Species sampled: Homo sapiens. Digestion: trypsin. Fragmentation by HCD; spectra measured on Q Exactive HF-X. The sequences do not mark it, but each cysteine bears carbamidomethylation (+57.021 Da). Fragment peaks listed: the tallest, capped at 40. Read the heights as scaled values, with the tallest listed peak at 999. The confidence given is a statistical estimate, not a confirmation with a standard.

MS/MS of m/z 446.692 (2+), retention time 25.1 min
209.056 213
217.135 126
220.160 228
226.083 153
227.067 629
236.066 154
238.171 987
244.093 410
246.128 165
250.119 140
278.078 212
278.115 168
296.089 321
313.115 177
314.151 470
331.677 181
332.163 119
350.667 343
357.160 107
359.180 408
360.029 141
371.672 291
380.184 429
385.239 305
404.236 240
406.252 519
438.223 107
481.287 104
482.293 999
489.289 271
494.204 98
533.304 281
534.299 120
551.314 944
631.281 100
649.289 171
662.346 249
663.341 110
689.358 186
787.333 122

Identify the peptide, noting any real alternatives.
DQS[Phospho]PFSK[Label:2H(4)] [0.99]

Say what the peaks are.
482.293 y4; 238.171 y2; 551.314 y5-H3PO4; 227.067 b2-NH3; 314.151 internal-PFS-H2O; 244.093 b2; 385.239 y3; 220.160 y2-H2O; 313.115 b3-H3PO4; 649.289 y5; 226.083 b2-H2O; 332.163 internal-PFS; 631.281 y5-H2O

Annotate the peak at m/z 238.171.
For m/z 238.171, the assignment is y2: the last 2 residues (SK), charge 1+.